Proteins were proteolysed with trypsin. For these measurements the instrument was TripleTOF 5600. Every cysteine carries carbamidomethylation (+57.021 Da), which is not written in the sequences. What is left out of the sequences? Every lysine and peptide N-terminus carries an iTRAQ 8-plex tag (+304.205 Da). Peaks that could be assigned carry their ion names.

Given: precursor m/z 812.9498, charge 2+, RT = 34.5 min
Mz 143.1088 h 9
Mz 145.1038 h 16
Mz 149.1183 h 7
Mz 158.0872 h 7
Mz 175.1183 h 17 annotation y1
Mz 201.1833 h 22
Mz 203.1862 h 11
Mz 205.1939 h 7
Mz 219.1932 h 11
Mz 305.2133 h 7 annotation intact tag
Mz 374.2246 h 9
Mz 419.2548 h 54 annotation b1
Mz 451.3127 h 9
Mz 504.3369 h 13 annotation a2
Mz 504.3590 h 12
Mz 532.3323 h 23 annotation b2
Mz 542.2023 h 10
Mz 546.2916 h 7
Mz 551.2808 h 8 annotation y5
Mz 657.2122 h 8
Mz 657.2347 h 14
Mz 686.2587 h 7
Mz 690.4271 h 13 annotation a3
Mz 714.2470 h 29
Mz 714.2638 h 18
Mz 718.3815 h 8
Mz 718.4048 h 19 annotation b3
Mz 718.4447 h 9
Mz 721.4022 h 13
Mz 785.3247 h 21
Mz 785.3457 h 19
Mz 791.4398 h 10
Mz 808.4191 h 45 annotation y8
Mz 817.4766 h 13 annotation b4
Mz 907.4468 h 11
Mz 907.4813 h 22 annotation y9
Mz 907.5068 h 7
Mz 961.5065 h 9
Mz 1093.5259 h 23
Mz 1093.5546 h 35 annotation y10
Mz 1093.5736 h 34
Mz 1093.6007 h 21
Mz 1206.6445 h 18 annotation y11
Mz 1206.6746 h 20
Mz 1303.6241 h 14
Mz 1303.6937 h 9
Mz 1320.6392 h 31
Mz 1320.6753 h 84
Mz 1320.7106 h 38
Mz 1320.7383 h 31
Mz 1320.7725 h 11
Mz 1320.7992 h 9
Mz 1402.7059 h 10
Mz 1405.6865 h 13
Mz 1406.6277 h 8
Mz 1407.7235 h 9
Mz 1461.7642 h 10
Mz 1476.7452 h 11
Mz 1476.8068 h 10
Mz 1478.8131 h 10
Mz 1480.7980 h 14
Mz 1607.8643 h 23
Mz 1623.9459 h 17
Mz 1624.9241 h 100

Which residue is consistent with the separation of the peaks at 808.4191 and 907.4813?
Difference 99.0622, in line with valine (V) (residue mass 99.0684).

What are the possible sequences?
NLWVSGLSSTTR - 0.99

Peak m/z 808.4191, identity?
Ion y8 is the peak at m/z 808.4191: the last 8 residues (SGLSSTTR), charge 1+.

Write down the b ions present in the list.
b1, b2, b3 and b4.